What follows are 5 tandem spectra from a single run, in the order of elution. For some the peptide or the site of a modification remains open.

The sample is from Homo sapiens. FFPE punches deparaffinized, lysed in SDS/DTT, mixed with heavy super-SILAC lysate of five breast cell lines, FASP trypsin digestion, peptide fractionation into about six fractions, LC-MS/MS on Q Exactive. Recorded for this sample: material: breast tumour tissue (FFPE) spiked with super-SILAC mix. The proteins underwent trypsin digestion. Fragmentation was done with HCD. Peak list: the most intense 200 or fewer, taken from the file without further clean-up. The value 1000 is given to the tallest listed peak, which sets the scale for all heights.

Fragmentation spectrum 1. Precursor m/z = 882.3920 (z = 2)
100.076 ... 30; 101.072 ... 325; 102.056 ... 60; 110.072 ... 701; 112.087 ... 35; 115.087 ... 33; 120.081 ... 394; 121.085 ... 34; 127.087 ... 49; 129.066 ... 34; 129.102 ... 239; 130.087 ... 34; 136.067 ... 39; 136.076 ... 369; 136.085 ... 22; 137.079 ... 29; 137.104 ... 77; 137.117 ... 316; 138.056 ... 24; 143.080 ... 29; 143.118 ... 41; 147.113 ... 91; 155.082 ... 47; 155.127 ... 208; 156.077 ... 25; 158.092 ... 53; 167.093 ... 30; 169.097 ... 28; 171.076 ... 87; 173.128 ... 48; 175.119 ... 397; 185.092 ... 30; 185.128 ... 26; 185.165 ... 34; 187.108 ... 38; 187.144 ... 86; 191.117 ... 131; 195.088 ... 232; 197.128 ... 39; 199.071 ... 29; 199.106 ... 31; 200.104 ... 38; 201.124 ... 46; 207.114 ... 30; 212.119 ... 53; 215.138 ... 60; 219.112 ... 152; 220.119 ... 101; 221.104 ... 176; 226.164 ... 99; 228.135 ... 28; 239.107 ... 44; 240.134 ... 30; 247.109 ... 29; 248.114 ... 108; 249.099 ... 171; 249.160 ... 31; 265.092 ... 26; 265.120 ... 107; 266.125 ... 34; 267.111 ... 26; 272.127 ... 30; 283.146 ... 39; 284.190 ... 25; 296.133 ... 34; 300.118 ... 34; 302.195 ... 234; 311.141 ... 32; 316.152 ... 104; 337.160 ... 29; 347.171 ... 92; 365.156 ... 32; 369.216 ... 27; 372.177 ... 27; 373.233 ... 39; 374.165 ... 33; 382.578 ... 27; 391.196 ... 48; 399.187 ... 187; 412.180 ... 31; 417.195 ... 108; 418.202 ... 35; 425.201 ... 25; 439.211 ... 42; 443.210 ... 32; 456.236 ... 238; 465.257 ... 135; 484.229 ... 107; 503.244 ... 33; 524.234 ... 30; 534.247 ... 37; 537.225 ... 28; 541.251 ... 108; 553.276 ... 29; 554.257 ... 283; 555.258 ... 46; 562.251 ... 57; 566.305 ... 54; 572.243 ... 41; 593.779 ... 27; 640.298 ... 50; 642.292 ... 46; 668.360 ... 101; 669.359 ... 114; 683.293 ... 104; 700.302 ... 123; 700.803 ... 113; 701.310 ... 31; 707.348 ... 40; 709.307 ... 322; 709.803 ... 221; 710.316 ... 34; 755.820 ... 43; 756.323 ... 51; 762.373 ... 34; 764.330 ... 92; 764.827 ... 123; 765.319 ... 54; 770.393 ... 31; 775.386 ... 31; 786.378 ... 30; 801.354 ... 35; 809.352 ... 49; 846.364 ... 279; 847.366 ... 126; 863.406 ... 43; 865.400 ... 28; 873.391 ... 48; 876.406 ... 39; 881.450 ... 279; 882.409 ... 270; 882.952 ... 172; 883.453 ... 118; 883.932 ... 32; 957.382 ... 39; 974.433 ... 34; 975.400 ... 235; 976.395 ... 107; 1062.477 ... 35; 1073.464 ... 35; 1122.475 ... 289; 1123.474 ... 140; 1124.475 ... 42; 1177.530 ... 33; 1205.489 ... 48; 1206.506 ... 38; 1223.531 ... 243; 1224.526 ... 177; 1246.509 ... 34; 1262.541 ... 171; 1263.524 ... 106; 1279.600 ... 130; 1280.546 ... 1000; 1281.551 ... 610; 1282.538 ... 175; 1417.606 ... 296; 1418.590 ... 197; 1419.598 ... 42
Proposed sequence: FAQHGTFEYEYSQ(deam)R, 99%
Fragment matches: imm Q 101.072, imm E 102.056, imm H 110.072, imm R-NH3 112.087, imm F 120.081, imm F 13C 121.085, imm Y 136.076, imm Y 13C 137.079, y1-NH3 158.092, internal HG-CO 167.093, y1 175.119, a2 191.117, internal HG 195.088, internal AQ 200.104, b2 219.112, internal QH 266.125, internal HGT 296.133, internal AQH 337.160, b3 347.171, y3-NH3 374.165, y3 391.196, a4 456.236, b4 484.229, b5-NH3 524.234, y4-NH3 537.225, b5 541.251, y4 554.257, y4 13C 555.258, b6 642.292, y5 683.293, y11-H2O++ 700.302, y11-H2O++ 13C 700.803, y11-H2O++ 13C2 701.310, y11++ 709.307, y11++ 13C 709.803, y12-H2O++ 764.330, y12-NH3++ 764.827, y6 846.364, y6 13C 847.366, precursor-H2O++ 873.391, y7-H2O 957.382, y7 975.400, y7 13C 976.395, y8 1122.475, y8 13C 1123.474, y8 13C2 1124.475, y9-NH3 1206.506, y9 1223.531, y9 13C 1224.526, y10-H2O 1262.541, y10-NH3 1263.524, y10 1280.546, y10 13C 1281.551, y11 1417.606

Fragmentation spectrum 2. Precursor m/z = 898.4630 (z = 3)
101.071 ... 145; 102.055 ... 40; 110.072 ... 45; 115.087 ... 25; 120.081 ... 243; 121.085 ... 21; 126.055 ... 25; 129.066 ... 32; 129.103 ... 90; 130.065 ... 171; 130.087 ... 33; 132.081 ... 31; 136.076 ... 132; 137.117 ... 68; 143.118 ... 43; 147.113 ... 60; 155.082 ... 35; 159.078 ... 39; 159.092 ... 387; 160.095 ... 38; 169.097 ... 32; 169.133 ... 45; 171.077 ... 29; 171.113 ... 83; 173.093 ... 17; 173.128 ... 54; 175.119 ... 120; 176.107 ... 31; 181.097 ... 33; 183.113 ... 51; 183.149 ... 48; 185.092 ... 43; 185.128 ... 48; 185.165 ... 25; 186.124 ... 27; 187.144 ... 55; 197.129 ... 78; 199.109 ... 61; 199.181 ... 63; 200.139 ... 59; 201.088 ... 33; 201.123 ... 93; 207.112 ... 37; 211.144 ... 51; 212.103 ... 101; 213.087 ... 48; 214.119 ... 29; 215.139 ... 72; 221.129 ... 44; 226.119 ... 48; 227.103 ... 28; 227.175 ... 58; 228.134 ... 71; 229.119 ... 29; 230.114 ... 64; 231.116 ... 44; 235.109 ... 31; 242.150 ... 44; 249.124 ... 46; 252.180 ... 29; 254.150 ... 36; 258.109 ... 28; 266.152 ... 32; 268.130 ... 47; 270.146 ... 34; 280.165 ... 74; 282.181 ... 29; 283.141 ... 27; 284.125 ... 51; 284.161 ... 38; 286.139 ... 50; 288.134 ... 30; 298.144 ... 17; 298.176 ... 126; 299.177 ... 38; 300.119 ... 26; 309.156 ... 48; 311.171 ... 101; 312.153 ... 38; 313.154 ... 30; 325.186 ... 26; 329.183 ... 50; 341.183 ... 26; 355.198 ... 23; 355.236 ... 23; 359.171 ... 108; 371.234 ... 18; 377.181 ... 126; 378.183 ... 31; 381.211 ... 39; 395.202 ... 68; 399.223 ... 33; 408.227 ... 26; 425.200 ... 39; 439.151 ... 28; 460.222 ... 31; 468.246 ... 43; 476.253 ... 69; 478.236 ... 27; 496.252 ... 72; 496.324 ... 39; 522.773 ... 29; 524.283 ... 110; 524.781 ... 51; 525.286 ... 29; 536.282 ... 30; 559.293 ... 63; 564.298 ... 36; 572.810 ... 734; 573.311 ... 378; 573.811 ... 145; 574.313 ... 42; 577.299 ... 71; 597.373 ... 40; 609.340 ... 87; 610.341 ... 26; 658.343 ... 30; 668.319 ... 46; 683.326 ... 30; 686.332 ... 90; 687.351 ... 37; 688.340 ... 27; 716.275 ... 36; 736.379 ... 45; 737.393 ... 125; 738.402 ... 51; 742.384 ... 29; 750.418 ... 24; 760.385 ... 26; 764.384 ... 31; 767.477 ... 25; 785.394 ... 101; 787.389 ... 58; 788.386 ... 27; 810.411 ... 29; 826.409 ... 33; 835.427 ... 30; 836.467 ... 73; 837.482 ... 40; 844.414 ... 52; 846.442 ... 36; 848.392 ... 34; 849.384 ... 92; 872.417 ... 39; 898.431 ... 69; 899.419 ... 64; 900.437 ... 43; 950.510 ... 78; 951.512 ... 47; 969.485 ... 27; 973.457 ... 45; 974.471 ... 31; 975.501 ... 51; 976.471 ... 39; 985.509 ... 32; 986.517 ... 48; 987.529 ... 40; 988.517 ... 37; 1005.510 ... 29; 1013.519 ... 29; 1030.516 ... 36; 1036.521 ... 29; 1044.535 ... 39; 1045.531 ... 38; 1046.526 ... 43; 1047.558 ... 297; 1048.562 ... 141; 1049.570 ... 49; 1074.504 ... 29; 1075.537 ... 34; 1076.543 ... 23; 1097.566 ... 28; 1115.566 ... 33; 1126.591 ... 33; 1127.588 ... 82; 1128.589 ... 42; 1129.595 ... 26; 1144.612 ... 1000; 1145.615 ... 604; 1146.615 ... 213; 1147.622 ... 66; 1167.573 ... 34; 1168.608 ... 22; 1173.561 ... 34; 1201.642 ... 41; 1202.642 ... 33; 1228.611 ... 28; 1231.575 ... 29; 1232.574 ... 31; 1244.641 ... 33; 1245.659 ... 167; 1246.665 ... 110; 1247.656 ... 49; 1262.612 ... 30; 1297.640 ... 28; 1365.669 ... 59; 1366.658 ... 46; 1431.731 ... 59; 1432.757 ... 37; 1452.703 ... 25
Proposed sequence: FTQVTPTSLSAQ(deam)WTPPNVQLTGYR, 70%; FTQVTPTSLSAQWTPPNVQLTGYR with an M+1 precursor, 30%
Fragment matches (top candidate): imm Q 101.071, imm F 120.081, imm F 13C 121.085, imm Y 136.076, internal SA 159.078, imm W 159.092, imm W 13C 160.095, internal TP-CO 171.113, internal AQ(deam)-CO 173.093, internal VT-CO 173.128, y1 175.119, internal TP-H2O 181.097, internal VT-H2O 183.113, internal NV-CO 186.124, internal LT-CO 187.144, internal LT-H2O 197.129, internal TP 199.109, internal QV-CO 200.139, internal AQ(deam) 201.088, internal VT 201.123, internal PN 212.103, internal NV 214.119, internal LT 215.139, a2 221.129, internal QV 228.134, internal TQ 230.114, internal QL 242.150, b2 249.124, internal PTS-H2O 268.130, internal VTP-H2O 280.165, internal PTS 286.139, internal WT 288.134, internal VTP 298.176, internal VTP 13C 299.177, internal PPN 309.156, internal PNV 311.171, internal TQV 329.183, b3-H2O 359.171, b3 377.181, b3 13C 378.183, y3 395.202, internal VTPT 399.223, internal PPNV 408.227, b4 476.253, y4-H2O 478.236, y4 496.252, y9++ 524.283, y9++ 13C 524.781, y9++ 13C2 525.286, internal PPNVQ 536.282, b5-H2O 559.293, y10-NH3++ 564.298, y10++ 572.810, y10++ 13C 573.311, y10++ 13C2 573.811, y10++ 13C3 574.313, b5 577.299, y5 609.340, y5 13C 610.341, y6 737.393, y6 13C 738.402, y7 836.467, b8-H2O 844.414, y8 950.510, y8 13C 951.512, b10-H2O 1044.535, b10-H2O 13C 1045.531, b10-H2O 13C2 1046.526, y9 1047.558, y9 13C 1048.562, y9 13C2 1049.570, b11-H2O 1115.566, y10-H2O 1126.591, y10-NH3 1127.588, y10-NH3 13C 1128.589, y10-NH3 13C2 1129.595, y10 1144.612, y10 13C 1145.615, y10 13C2 1146.615, y10 13C3 1147.622, y11 1245.659, y11 13C 1246.665, b12 1262.612, y12 1431.731

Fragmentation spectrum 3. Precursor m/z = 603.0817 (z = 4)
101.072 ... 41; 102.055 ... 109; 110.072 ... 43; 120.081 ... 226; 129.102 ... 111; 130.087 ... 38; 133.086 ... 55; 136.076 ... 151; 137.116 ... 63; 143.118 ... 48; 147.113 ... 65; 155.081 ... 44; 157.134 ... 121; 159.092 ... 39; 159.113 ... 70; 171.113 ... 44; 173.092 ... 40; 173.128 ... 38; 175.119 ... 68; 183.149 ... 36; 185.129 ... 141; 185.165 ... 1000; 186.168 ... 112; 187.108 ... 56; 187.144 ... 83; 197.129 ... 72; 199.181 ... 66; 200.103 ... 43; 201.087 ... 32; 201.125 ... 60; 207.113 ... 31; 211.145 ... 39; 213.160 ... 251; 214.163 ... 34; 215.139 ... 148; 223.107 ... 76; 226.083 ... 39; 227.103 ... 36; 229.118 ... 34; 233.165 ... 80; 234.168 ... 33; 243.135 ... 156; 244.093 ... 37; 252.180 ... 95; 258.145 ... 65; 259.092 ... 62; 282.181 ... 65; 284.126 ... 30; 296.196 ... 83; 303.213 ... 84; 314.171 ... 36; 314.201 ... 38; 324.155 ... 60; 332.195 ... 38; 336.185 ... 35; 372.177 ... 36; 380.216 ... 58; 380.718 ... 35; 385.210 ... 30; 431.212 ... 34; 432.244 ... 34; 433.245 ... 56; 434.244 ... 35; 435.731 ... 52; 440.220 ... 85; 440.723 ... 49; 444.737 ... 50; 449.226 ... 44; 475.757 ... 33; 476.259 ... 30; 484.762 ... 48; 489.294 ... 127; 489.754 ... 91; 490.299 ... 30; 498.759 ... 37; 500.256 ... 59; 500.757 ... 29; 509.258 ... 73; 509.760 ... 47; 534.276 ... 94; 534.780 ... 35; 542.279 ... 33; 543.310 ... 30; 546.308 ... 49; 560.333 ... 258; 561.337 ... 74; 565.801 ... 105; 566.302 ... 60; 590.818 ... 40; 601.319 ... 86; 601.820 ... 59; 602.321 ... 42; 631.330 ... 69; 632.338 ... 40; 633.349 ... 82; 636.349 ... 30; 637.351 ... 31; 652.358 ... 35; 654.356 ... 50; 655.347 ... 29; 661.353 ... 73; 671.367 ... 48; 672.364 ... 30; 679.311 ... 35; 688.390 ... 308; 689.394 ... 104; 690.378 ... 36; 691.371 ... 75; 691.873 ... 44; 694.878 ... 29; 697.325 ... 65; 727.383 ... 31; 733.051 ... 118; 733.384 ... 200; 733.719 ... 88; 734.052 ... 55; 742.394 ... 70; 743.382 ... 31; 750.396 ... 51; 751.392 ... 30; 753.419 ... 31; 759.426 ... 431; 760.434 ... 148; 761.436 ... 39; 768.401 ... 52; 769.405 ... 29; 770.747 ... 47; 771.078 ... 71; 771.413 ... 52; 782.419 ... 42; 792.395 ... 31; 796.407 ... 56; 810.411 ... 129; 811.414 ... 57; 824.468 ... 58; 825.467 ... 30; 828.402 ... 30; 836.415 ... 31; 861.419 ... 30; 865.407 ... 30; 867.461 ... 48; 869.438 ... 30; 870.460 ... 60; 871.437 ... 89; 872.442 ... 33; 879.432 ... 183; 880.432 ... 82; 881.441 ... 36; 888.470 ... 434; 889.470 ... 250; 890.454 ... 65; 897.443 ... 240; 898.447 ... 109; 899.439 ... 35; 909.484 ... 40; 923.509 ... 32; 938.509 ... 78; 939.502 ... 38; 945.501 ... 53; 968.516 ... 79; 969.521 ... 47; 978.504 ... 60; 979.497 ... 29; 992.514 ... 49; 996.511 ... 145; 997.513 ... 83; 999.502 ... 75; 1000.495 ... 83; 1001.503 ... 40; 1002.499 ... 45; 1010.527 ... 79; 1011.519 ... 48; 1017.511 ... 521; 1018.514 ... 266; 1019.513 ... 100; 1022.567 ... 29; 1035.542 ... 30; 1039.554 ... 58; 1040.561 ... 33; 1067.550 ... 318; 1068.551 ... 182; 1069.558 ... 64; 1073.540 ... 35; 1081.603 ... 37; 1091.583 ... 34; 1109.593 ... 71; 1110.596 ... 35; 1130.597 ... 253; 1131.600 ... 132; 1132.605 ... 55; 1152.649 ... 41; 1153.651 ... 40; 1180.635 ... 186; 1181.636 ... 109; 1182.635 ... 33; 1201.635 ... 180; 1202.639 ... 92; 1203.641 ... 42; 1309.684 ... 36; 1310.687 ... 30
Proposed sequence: VIENPREALSVALEEAQAWRK, 95%
Fragment matches: imm Q 101.072, imm E 102.055, y1-H2O 129.102, y1-NH3 130.087, internal VA-CO 143.118, y1 147.113, internal AL-CO 157.134, imm W 159.092, internal SV-CO 159.113, internal VA 171.113, internal EA-CO 173.092, internal LS-CO 173.128, internal AL 185.129, a2 185.165, a2 13C 186.168, internal SV 187.108, internal AQ 200.103, internal EA 201.087, internal LS 201.125, b2 213.160, b2 13C 214.163, internal IE-CO 215.139, internal EN-H2O 226.083, internal IE 243.135, internal EN 244.093, internal SVA 258.145, internal EE 259.092, y2 303.213, internal EAL 314.171, y5-NH3++ 336.185, internal LEE 372.177, y6++ 380.216, y6++ 13C 380.718, y7-H2O++ 435.731, y7++ 444.737, y3 489.294, y3 13C 490.299, y8-H2O++ 500.256, y8-H2O++ 13C 500.757, y8++ 509.258, y8++ 13C 509.760, y4-NH3 543.310, y4 560.333, y4 13C 561.337, y9++ 565.801, y9++ 13C 566.302, y10++ 601.319, y10++ 13C 601.820, y10++ 13C2 602.321, internal PREALS 654.356, y5-NH3 671.367, y5-NH3 13C 672.364, y5 688.390, y5 13C 689.394, y19+++ 733.051, y19+++ 13C 733.384, y19+++ 13C2 733.719, y19+++ 13C3 734.052, y6-NH3 742.394, y6 759.426, y6 13C 760.434, y6 13C2 761.436, y20+++ 770.747, y20+++ 13C 771.078, y20+++ 13C2 771.413, y7-H2O 870.460, y7-NH3 871.437, y7-NH3 13C 872.442, y7 888.470, y7 13C 889.470, b8 909.484, y17-H2O++ 968.516, y8-H2O 999.502, y8-NH3 1000.495, y8-NH3 13C 1001.503, y8-NH3 13C2 1002.499, y8 1017.511, y8 13C 1018.514, y8 13C2 1019.513, b9 1022.567, a10 1081.603, b10-H2O 1091.583, b10 1109.593, b10 13C 1110.596, y9 1130.597, y9 13C 1131.600, y9 13C2 1132.605, y10 1201.635, y10 13C 1202.639, y10 13C2 1203.641

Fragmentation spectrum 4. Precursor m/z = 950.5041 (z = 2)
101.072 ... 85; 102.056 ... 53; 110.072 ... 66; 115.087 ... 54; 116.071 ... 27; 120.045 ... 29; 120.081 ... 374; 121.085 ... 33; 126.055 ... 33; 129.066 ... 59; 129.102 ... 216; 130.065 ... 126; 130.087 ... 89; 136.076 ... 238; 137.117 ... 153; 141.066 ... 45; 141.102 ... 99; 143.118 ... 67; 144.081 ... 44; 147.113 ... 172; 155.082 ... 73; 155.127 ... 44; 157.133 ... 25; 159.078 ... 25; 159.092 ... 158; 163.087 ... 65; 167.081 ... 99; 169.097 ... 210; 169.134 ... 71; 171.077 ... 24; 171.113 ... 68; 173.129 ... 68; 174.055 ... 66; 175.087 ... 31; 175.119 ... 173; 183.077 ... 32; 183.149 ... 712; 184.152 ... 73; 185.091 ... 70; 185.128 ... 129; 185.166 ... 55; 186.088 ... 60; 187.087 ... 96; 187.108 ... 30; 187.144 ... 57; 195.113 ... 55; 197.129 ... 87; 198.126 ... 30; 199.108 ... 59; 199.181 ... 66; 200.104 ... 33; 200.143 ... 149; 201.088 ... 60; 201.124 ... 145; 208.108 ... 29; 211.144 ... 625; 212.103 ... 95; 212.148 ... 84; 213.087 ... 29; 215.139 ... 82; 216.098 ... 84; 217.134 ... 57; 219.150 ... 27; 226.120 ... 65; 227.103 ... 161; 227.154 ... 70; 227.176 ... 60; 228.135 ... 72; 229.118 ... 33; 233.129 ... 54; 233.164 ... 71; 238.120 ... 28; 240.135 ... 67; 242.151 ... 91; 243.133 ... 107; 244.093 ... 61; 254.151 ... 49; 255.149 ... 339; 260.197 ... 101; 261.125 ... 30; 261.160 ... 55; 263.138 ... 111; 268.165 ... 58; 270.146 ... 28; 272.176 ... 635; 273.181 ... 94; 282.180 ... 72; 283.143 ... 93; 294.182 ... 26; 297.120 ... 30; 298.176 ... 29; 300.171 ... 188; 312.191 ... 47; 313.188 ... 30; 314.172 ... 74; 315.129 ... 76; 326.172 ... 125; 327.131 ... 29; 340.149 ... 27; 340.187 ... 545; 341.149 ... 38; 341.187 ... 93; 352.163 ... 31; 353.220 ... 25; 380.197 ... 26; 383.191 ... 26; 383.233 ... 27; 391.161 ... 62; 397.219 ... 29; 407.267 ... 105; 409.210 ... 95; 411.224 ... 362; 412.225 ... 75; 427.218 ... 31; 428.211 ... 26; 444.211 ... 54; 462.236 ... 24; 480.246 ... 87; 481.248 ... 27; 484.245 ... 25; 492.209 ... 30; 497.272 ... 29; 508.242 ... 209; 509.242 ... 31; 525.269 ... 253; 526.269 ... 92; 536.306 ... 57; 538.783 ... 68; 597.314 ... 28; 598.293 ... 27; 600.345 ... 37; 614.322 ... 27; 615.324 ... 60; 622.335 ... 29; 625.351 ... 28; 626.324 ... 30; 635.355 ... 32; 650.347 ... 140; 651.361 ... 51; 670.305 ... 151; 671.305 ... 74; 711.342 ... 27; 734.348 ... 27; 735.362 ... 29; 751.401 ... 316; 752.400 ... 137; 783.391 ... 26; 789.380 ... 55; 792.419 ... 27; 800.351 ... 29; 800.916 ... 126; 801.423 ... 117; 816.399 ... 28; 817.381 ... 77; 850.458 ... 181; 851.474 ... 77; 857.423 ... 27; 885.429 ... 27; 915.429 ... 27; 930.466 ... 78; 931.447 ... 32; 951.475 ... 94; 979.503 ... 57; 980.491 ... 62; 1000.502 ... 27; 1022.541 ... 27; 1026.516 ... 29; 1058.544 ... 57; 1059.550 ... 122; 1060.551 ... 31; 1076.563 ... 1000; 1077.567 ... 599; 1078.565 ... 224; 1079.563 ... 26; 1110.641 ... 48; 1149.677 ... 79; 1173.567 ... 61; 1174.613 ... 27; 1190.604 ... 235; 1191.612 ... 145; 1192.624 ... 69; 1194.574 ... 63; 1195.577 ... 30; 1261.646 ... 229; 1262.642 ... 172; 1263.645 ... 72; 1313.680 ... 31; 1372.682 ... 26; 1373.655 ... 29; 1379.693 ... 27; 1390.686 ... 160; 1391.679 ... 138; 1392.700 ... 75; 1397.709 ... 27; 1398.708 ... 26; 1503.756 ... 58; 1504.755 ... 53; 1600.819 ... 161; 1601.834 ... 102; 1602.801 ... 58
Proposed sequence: WLPLEANPEVTNQ(deam)FLK, 95%; WLPLEANPEVTN(deam)QFLK, 5%
Fragment matches (top candidate): imm E 102.056, imm F 120.081, imm F 13C 121.085, y1-H2O 129.102, y1-NH3 130.087, y1 147.113, imm W 159.092, y2 260.197, a2 272.176, a2 13C 273.181, internal EAN-H2O 297.120, b2 300.171, internal LEA 314.172, internal EAN 315.129, internal PEV 326.172, internal PLE 340.187, internal PLE 13C 341.187, internal NQ(deam)F 391.161, b3 397.219, y3 407.267, internal PLEA 411.224, internal PLEA 13C 412.225, internal PEVT 427.218, internal LEAN 428.211, internal EVTN 444.211, internal TNQ(deam)F 492.209, internal PLEAN 525.269, internal PLEAN 13C 526.269, y4 536.306, y9++ 538.783, y5 650.347, internal PEVTNQ(deam) 670.305, internal PEVTNQ(deam) 13C 671.305, y6 751.401, y6 13C 752.400, y14++ 800.916, y14++ 13C 801.423, y7 850.458, y8 979.503, y9-H2O 1058.544, y9-NH3 1059.550, y9-NH3 13C 1060.551, y9 1076.563, y9 13C 1077.567, y9 13C2 1078.565, y9 13C3 1079.563, y10-NH3 1173.567, y10 1190.604, y10 13C 1191.612, y10 13C2 1192.624, y11 1261.646, y11 13C 1262.642, y11 13C2 1263.645, y12-H2O 1372.682, y12-NH3 1373.655, y12 1390.686, y12 13C 1391.679, y13 1503.756, y13 13C 1504.755, y14 1600.819, y14 13C 1601.834

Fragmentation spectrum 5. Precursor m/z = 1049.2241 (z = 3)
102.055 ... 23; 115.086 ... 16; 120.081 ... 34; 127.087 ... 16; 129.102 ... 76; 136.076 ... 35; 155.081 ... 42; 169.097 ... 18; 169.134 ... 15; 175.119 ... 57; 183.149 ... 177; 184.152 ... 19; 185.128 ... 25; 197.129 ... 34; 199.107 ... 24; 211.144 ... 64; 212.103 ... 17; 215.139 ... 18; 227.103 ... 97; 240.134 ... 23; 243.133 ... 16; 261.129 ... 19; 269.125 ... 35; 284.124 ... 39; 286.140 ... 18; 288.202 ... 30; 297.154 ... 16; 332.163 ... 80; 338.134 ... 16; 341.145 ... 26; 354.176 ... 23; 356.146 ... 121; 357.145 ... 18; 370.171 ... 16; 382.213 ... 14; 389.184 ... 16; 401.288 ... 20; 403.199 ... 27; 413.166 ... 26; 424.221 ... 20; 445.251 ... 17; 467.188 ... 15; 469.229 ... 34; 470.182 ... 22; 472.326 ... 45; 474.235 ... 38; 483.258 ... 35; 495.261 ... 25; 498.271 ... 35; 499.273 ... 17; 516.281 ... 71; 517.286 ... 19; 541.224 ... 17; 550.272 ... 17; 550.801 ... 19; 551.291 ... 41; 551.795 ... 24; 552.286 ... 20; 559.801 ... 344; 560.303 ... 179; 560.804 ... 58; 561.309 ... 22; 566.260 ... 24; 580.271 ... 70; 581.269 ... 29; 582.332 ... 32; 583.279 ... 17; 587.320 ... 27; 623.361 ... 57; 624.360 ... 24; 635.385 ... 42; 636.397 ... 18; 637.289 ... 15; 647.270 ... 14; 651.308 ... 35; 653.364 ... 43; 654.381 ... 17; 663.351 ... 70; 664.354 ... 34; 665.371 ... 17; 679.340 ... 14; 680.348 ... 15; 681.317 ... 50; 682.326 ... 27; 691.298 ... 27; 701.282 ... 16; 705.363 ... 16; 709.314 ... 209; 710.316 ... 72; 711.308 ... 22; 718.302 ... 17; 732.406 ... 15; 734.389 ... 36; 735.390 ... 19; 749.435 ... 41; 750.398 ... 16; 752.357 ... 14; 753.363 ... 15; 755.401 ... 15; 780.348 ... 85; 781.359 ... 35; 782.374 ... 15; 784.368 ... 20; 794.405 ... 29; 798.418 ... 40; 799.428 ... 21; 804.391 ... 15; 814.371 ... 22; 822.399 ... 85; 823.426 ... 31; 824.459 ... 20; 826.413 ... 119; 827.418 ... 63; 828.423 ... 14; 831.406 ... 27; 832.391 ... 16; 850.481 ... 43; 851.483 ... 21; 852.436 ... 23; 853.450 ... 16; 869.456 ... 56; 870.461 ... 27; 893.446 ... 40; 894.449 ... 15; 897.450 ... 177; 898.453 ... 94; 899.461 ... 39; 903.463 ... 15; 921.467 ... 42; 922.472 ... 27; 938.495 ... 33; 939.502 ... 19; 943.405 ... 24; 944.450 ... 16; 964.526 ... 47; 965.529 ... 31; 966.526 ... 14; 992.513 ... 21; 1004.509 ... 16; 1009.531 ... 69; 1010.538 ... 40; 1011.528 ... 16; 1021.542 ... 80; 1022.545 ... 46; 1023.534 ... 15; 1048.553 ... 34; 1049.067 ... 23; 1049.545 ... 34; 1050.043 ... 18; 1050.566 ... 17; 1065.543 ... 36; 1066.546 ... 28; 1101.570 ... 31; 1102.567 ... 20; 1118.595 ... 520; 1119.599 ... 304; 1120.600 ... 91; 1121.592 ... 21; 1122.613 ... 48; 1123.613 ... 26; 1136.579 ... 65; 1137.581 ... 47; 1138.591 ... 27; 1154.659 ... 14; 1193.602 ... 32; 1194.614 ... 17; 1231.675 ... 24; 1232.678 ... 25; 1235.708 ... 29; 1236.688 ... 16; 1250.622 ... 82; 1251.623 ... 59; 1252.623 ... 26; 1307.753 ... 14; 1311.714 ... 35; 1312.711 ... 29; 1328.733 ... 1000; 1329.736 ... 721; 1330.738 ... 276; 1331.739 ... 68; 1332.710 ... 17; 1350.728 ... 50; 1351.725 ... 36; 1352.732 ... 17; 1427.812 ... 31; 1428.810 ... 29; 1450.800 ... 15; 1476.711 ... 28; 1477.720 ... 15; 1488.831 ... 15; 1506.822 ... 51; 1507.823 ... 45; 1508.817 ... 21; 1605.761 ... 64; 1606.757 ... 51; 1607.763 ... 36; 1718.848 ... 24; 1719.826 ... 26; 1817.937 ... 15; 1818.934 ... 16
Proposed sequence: (pyro)-QYKLFYAPAAGGPEELVPIPGNTNYAILR, 99%
Fragment matches: imm E 102.055, imm F 120.081, internal GP-CO 127.087, imm Y 136.076, internal GP 155.081, internal AP 169.097, internal VP-CO 169.134, y1 175.119, internal PI-CO 183.149, internal PI-CO 13C 184.152, internal AI 185.128, internal VP 197.129, internal PE-CO 199.107, internal PI 211.144, internal GGP 212.103, internal EL-CO 215.139, internal PE 227.103, internal APA 240.134, internal EL 243.133, internal PGN 269.125, internal GPE 284.124, y2 288.202, internal PAAG 297.154, internal YAP 332.163, internal PEE-H2O 338.134, internal GGPE 341.145, internal PAAGG 354.176, internal PEE 356.146, internal PEE 13C 357.145, internal PGNT 370.171, y3 401.288, b3 403.199, internal GPEE 413.166, internal LFY 424.221, internal PEEL 469.229, y4 472.326, internal LFYA 495.261, b4-H2O 498.271, b4-H2O 13C 499.273, b4 516.281, b4 13C 517.286, y10-H2O++ 550.801, y10-NH3++ 551.291, y10-NH3++ 13C 551.795, y10++ 559.801, y10++ 13C 560.303, y10++ 13C2 560.804, y10++ 13C3 561.309, y5 635.385, b5 663.351, b5 13C 664.354, y6-NH3 732.406, y6 749.435, a6 798.418, a6 13C 799.428, b6 826.413, b6 13C 827.418, b6 13C2 828.423, y7 850.481, y7 13C 851.483, a7 869.456, a7 13C 870.461, b7 897.450, b7 13C 898.453, b7 13C2 899.461, y8 964.526, y8 13C 965.529, y8 13C2 966.526, y9-NH3 1004.509, y9 1021.542, y9 13C 1022.545, b9 1065.543, b9 13C 1066.546, y10-NH3 1101.570, y10-NH3 13C 1102.567, y10 1118.595, y10 13C 1119.599, y10 13C2 1120.600, b10 1136.579, b10 13C 1137.581, b10 13C2 1138.591, b11 1193.602, b11 13C 1194.614, y11 1231.675, y11 13C 1232.678, b12 1250.622, b12 13C 1251.623, b12 13C2 1252.623, y12-NH3 1311.714, y12-NH3 13C 1312.711, y12 1328.733, y12 13C 1329.736, y12 13C2 1330.738, y12 13C3 1331.739, y13 1427.812, y13 13C 1428.810, b14 1476.711, b14 13C 1477.720, b15 1605.761, b15 13C 1606.757, b15 13C2 1607.763, b16 1718.848